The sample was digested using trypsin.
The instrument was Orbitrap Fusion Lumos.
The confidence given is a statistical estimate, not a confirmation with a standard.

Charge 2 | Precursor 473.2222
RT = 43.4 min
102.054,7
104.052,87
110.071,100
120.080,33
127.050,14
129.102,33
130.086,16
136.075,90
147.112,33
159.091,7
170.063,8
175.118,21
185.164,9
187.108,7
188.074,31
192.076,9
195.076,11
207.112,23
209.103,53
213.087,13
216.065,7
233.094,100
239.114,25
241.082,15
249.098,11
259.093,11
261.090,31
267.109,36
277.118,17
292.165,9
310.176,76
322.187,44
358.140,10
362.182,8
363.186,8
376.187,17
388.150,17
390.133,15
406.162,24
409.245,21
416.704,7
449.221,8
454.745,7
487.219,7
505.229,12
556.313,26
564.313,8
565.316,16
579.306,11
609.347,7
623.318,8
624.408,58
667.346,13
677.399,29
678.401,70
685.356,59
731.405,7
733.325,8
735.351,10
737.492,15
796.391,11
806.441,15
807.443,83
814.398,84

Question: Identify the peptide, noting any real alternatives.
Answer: MEEFVYK
Confidence in the match: very strong, 99%
Not ruled out: nothing close

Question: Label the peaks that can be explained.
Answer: y1 147.112, y2 310.176, y3 409.245, y4 556.313, y5 685.356, y6 814.398, b2 261.090, b3 390.133, y1-18 129.102, y1-17 130.086, y2-18 292.165, y5-18 667.346, y6-18 796.391, a2 233.094, int EE-18 241.082, int EE 259.093, int EF 277.118, int EFV 376.187, int EEF-18 388.150, int EEF 406.162, int EEFV 505.229, E immonium 102.054, M immonium 104.052, F immonium 120.080, Y immonium 136.075

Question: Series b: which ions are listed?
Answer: b2 and b3.

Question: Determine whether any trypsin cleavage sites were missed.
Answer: Zero missed sites.

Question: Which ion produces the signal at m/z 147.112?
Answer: m/z 147.112 is labelled y1, which refers to the last residue (K), charge 1+.

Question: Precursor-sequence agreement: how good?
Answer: The calculated value is m/z 473.2230, and the resulting error is -1.6 ppm.